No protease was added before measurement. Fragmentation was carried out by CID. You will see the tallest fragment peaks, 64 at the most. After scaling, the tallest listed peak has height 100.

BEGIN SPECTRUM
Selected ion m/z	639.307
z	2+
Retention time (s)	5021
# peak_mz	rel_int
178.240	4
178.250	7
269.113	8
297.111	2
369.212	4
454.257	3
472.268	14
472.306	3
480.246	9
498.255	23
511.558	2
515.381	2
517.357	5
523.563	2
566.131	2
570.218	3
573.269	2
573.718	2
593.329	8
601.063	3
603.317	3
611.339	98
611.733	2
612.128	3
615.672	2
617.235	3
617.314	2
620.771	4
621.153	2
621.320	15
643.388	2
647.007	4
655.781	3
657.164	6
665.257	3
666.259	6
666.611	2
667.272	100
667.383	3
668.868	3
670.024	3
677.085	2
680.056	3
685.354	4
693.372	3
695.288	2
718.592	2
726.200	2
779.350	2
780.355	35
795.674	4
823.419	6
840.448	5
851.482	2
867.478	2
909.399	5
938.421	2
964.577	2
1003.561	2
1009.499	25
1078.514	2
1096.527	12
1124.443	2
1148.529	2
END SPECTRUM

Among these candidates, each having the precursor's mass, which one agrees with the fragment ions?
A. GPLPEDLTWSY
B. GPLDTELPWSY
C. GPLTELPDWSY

GPLTELPDWSY, listed as C.

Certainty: 99%
Fragment ions: 269.113 [y2], 570.218 [y4], 667.272 [y5], 780.355 [y6], 909.399 [y7], 369.212 [b4], 498.255 [b5], 611.339 [b6], 823.419 [b8], 1009.499 [b9], 1096.527 [b10], 480.246 [b5-H2O], 593.329 [b6-H2O], 1078.514 [b10-H2O]